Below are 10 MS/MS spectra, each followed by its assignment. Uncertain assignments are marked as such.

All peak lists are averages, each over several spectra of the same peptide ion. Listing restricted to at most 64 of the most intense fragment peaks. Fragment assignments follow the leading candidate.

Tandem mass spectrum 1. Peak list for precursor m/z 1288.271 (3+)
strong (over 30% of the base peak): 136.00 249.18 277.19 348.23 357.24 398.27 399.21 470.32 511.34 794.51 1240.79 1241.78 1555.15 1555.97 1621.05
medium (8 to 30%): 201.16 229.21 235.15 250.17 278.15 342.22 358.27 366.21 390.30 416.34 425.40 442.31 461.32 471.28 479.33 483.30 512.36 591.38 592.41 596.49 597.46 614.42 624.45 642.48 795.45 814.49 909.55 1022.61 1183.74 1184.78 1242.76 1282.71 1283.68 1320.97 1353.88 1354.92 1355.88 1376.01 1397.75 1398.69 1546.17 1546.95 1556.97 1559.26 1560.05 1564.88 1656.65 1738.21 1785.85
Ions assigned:
416.34,y3
794.51,y6
909.55,y7
1022.61,y8
1282.71,y10
1397.75,y11
1785.85,y15
1240.79,y22^2
1555.15,y28^2
277.19,b2
390.30,b3
624.45,b5
398.27,y3-H2O
614.42,y5-NH3
249.18,a2
596.49,a5
136.00,Y immonium
399.21,y3-H2O M+1
795.45,y6 M+1
1283.68,y10 M+1
Shortlist:
- YLIYAMPMLQSAADLSAHTTATDDEMLDYTNQLR, high, 90%
PTMs: none
Monoisotopic mass: 3861.7900 Da
Share of listed intensity explained: 43%
Bonds covered: 12 of 33

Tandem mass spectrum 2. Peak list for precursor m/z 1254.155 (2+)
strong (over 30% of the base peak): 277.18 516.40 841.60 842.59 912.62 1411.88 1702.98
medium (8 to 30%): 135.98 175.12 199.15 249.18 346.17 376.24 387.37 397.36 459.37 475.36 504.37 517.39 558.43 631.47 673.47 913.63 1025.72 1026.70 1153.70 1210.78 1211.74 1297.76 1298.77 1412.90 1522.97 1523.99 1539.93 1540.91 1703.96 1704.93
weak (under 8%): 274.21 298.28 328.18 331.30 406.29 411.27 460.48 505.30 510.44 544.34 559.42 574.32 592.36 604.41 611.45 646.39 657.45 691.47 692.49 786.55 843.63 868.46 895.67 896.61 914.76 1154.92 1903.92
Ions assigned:
175.12,y1
274.21,y2
387.37,y3
516.40,y4
631.47,y5
841.60,y7
912.62,y8
1025.72,y9
1153.70,y10
1540.91,y14
1703.96,y15
277.18,b2
376.24,b3
475.36,b4
604.41,b5
691.47,b6
895.67,y8-NH3
1522.97,y14-H2O
673.47,b6-H2O
786.55,b7-H2O
249.18,a2
1210.78,y11 or b10
1297.76,y12 or b11
517.39,y4 M+1
842.59,y7 M+1
913.63,y8 M+1
1026.70,y9 M+1
1523.99,y14-H2O M+1
1704.93,y15 M+1
Shortlist:
- YIVVESIYQN(+0.98)SGQIAPLDEIVR, low, 55%
- YIVVESIYQ(+0.98)NSGQIAPLDEIVR, very low, 35%
- YIVVESIYQNSGQ(+0.98)IAPLDEIVR, very low, 5%
Localization is not certain.

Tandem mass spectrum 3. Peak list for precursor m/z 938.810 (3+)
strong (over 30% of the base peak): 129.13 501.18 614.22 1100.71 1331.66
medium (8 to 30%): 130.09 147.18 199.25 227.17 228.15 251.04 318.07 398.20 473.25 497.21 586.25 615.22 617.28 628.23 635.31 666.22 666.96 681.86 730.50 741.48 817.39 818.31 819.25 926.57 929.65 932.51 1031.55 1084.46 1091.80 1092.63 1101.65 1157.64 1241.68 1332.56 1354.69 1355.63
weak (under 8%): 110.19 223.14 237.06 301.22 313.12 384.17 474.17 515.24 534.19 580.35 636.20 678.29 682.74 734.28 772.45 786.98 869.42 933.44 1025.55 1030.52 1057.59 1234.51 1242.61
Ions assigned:
147.18,y1
318.07,y3
534.19,y5
635.31,y6
734.28,y7
1234.51,y12
1331.66,y13
666.22,y13^2
730.50,y14^2
786.98,y15^2
1100.71,y21^2
1157.64,y22^2
501.18,b4
251.04,b4^2
614.22,b5
678.29,b12^2
129.13,y1-H2O
301.22,y3-NH3
617.28,y6-H2O
817.39,y8-H2O
1031.55,y10-H2O
237.06,a2
473.25,a4
586.25,a5
110.19,H immonium
615.22,b5 M+1
636.20,y6 M+1
818.31,y8-H2O M+1
1332.56,y13 M+1
Shortlist:
- YTVHLPTN(+0.98)VSEIKPGQDVTVTTDNGK, moderate, 70%
- YTVHLPTNVSEIKPGQ(+0.98)DVTVTTDNGK, very low, 20%
Localization is not certain.

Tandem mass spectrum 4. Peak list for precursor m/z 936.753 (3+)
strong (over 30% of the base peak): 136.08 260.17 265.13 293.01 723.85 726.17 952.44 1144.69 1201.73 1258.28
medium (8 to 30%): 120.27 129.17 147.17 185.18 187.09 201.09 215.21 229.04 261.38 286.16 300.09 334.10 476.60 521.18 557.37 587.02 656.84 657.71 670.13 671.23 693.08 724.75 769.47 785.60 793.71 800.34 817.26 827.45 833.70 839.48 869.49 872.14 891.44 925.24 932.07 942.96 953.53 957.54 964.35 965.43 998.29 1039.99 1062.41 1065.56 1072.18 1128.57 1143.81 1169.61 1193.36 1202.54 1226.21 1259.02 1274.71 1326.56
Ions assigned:
147.17,y1
260.17,y2
726.17,y6
952.44,y8
1065.56,y9
1144.69,y18^2
1201.73,y19^2
1258.28,y20^2
839.48,y20^3
293.01,b2
521.18,b4
129.17,y1-H2O
265.13,a2
136.08,Y immonium
Shortlist:
- YELDDENWRPN(+0.98)YM(+15.99)LPEHVDDLK, moderate, 70%
- YELDDENW(+15.99)RPN(+0.98)YMLPEHVDDLK, very low, 10%
- YELDDEN(+0.98)W(+15.99)RPNYMLPEHVDDLK, very low, 5%
Localization is not certain.

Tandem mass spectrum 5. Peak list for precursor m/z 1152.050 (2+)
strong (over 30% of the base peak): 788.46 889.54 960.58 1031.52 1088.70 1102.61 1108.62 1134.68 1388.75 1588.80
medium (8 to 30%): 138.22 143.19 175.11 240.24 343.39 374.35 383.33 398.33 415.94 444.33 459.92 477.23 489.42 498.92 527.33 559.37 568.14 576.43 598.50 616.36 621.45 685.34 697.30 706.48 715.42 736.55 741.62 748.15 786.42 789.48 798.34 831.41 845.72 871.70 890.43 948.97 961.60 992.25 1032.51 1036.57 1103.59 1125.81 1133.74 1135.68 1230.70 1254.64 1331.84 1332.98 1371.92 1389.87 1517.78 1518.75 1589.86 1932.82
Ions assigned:
175.11,y1
477.23,y4
576.43,y5
788.46,y7
889.54,y8
960.58,y9
1031.52,y10
1102.61,y11
1230.70,y12
1331.84,y13
1388.75,y14
1517.78,y15
1588.80,y16
1932.82,y20
715.42,b8
786.42,b9
240.24,b3-H2O
697.30,b8-H2O
1254.64,b14-H2O
343.39,a4
444.33,a5
616.36,a7
559.37,a6 or y5-NH3
789.48,y7 M+1
890.43,y8 M+1
961.60,y9 M+1
1032.51,y10 M+1
1103.59,y11 M+1
1389.87,y14 M+1
1518.75,y15 M+1
1589.86,y16 M+1
Shortlist:
- VTGITDGAAEGTQAAATPDVC(+57.02)AAR, very high, 99%
PTMs: carbamidomethylation on C21
Monoisotopic mass: 2302.0859 Da
Share of listed intensity explained: 59%
Bonds covered: 14 of 23

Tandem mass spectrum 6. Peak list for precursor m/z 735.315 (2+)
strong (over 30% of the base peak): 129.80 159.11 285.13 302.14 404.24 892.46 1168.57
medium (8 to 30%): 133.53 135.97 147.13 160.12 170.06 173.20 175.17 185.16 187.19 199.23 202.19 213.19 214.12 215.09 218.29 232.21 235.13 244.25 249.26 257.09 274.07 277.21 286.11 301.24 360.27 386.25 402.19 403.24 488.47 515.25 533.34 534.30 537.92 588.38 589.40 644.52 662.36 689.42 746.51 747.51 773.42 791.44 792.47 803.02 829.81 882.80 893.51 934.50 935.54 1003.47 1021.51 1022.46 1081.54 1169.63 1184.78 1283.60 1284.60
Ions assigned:
147.13,y1
218.29,y2
404.24,y3
533.34,y4
662.36,y5
791.44,y6
892.46,y7
1021.51,y8
1168.57,y9
1283.60,y10
302.14,b2
386.25,y3-H2O
773.42,y6-H2O
1003.47,y8-H2O
274.07,a2
534.30,y4 M+1
792.47,y6 M+1
893.51,y7 M+1
1022.46,y8 M+1
1169.63,y9 M+1
1284.60,y10 M+1
Shortlist:
- WDFETEEEWAK, very high, 99%
PTMs: none
Monoisotopic mass: 1468.6147 Da
Share of listed intensity explained: 37%
Bonds covered: 10 of 10

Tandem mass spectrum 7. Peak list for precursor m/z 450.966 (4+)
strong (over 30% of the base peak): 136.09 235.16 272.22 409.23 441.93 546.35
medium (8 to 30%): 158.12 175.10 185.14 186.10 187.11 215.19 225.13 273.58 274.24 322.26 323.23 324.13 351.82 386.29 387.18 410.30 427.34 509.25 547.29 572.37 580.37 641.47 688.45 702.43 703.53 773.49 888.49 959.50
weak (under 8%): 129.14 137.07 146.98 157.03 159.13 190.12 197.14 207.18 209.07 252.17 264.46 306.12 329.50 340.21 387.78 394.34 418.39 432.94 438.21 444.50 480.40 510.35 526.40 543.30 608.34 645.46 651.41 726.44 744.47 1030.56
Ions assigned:
175.10,y1
322.26,y2
409.23,y3
546.35,y4
645.46,y5
323.23,y5^2
702.43,y6
351.82,y6^2
773.49,y7
387.18,y7^2
888.49,y8
959.50,y9
480.40,y9^2
1030.56,y10
608.34,y12^2
225.13,b4^2
386.29,b7^2
158.12,y1-NH3
235.16,a2
136.09,Y immonium
410.30,y3 M+1
547.29,y4 M+1
Shortlist:
- YVDAHNAAADAGVHSFR, very high, 99%
PTMs: none
Monoisotopic mass: 1799.8339 Da
Share of listed intensity explained: 51%
Bonds covered: 12 of 16

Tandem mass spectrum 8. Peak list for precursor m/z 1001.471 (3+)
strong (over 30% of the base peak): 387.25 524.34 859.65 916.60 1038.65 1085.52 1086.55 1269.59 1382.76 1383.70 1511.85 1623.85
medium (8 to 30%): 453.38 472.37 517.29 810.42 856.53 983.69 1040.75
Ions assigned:
387.25,y3
524.34,y4
810.42,y7
1085.52,y9
1269.59,y11
1382.76,y12
1623.85,y14
1086.55,y9 M+1
1383.70,y12 M+1
Shortlist:
- YQNVEEEM(+15.99)VQLLQLAIDC(+57.02)SAQHPDR, high, 90%
PTMs: oxidation on M8 and carbamidomethylation on C18
Monoisotopic mass: 3001.3910 Da
Share of listed intensity explained: 67%
Bonds covered: 7 of 24

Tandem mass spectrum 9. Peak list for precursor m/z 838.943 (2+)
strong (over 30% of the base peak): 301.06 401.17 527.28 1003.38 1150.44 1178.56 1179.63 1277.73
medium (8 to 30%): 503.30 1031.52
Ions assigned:
527.28,y5
1031.52,y9
1178.56,y10
1277.73,y11
1003.38,b8
1150.44,b9
1179.63,y10 M+1
Shortlist:
- VYHVFDNQFPVAIK, high, 90%
PTMs: none
Monoisotopic mass: 1675.8722 Da
Share of listed intensity explained: 81%
Bonds covered: 5 of 13

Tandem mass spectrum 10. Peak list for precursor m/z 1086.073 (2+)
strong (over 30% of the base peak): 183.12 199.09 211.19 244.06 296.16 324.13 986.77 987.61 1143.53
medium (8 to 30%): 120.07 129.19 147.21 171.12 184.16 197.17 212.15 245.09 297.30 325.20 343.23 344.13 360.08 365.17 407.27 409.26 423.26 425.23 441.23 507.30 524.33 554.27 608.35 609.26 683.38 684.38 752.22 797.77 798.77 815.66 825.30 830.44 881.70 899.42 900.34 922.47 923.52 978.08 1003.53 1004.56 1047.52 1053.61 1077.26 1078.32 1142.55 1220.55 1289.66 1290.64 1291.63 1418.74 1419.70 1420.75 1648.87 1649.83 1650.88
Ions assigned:
147.21,y1
244.06,y2
343.23,y3
923.52,y8
1143.53,y10
1290.64,y11
1419.70,y12
1649.83,y14
825.30,y14^2
986.77,y17^2
199.09,b2
296.16,b3
409.26,b4
129.19,y1-H2O
171.12,a2
1077.26,parent-H2O^2
120.07,F immonium
1291.63,y11 M+1
1420.75,y12 M+1
1650.88,y14 M+1
Shortlist:
- VVPLITEEFGYTNVHQ(+0.98)VPK, low, 50%
- VVPLITEEFGYTN(+0.98)VHQVPK, low, 50%
Localization is not certain.

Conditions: Sample species: Zea mays. MS2 fragmentation method: HCD. Fragment masses are of low resolution, good to about 0.5 m/z.